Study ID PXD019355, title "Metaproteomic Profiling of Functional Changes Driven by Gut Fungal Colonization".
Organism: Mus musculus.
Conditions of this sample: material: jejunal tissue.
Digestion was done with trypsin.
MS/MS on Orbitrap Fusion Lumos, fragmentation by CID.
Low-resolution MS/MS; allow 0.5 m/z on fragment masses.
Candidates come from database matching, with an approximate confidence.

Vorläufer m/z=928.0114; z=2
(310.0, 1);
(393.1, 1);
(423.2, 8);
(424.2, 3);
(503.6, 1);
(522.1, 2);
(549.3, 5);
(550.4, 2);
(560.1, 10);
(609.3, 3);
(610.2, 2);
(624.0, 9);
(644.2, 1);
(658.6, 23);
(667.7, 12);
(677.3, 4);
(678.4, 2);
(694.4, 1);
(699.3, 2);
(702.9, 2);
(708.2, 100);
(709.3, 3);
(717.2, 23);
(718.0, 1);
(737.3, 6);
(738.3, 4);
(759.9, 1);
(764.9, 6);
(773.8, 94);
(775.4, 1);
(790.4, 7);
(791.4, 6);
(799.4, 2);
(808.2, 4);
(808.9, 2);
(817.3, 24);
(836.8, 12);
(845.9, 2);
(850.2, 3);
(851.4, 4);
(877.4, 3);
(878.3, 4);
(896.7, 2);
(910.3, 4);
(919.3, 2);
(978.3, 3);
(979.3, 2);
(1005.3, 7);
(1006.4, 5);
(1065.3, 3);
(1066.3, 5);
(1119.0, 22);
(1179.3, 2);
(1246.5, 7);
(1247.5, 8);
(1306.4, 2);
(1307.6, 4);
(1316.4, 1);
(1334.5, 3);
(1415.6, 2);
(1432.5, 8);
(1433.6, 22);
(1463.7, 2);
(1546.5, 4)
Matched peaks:
310.0 y(3)
423.2 y(4)
522.1 y(5)
609.3 y(6)
737.3 y(7)
850.2 y(8)
978.3 y(9)
549.3 b(3)
677.3 b(4)
790.4 b(5)
877.4 b(6)
1246.5 b(9)
424.2 y(4) iso1
678.4 b(4) iso1
Ranking:
1. [+229.1629]-YGVQLSQIQSVISGF [0.99]
Modified residues: a TMT 6/10/11-plex tag on the N-terminus
Formula: C82[13C]4H136N19[15N]O25
Error: -0.4 ppm
Intensity explained: 11%
Bonds covered: 10 of 14
Observed mass: 1854.008 Da
Cleavage: one end was not made by the enzyme